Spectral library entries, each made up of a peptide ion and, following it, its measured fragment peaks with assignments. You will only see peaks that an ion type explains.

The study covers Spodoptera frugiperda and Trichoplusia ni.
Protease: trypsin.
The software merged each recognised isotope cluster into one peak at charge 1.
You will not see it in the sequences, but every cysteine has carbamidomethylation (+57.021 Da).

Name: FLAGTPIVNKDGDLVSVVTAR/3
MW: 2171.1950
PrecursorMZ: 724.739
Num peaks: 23
120.081 379 imm F
175.118 38 y1+
183.149 155 int. PI-CO
211.144 144 int. PI
233.165 630 a2+
261.160 367 b2+
347.205 35 y3+
446.271 132 y4+
472.260 32 b5-H2O+
632.375 395 y6+
687.384 51 y13++
731.444 186 y7+
844.528 158 y8+
912.491 70 y18-NH3++
956.533 320 y19++
1016.571 282 y10+
1131.605 495 y11+
1259.691 245 y12+
1373.739 352 y13+
1472.812 447 y14+
1682.941 999 y16+
1841.012 130 y18+
1894.050 252 y19-H2O+
How sure: 99%

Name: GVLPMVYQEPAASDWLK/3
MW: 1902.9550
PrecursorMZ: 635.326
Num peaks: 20
129.102 233 a2+
130.086 48 y1-NH3+
136.076 291 imm Y
147.113 42 y1+
157.098 99 b2+
159.091 56 imm W
201.105 72 int. PM-CO
229.101 270 int. PM
263.137 44 int. VY
270.181 69 b3+
328.170 242 int. PMV
442.194 53 int. PAASD
444.236 251 y8++
446.277 50 y3+
491.232 66 int. PMVY
648.336 75 y5+
719.376 286 y6+
790.411 57 y7+
887.468 999 y8+
999.508 68 b9-H2O+
How sure: 99%

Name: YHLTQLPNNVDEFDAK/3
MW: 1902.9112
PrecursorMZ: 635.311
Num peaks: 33
129.102 66 y1-H2O+
147.113 68 y1+
212.103 237 int. PN
218.150 285 y2+
245.077 87 int. DE
301.130 468 b2+
326.146 212 int. PNN
333.177 142 y3+
343.200 60 int. LTQ
414.214 321 b3+
425.216 67 int. PNNV
480.248 242 y4+
497.252 112 b4-H2O+
507.174 75 int. DEFD
515.261 136 b4+
591.279 86 y5-H2O+
609.287 217 y5+
615.326 122 a5+
625.310 293 b5-H2O+
643.321 724 b5+
724.315 932 y6+
728.409 230 a6+
738.387 203 b6-H2O+
756.405 999 b6+
823.384 292 y7+
920.396 59 y8-NH3+
937.426 291 y8+
967.504 88 b8+
1034.444 106 y9-NH3+
1051.470 281 y9+
1081.544 192 b9+
1131.496 387 y10-NH3+
1148.521 647 y10+
How sure: 99%

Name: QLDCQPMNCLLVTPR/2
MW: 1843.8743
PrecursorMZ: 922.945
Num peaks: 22
133.043 35 imm C(cam)
175.120 27 y1+
214.155 92 a2+
225.124 57 b2-NH3+
272.173 98 y2+
276.066 27 int. DC
289.098 36 int. CQ
339.167 76 b3-H2O+
340.151 31 b3-NH3+
357.176 66 b3+
373.220 132 y3+
585.371 70 y5+
628.247 27 b5-NH3+
858.489 67 y7+
914.440 82 parent-NH3++
972.526 67 y8+
1103.574 28 y9+
1183.614 27 y10-NH3+
1200.623 999 y10+
1328.681 77 y11+
1488.714 36 y12+
1603.747 123 y13+
How sure: 99%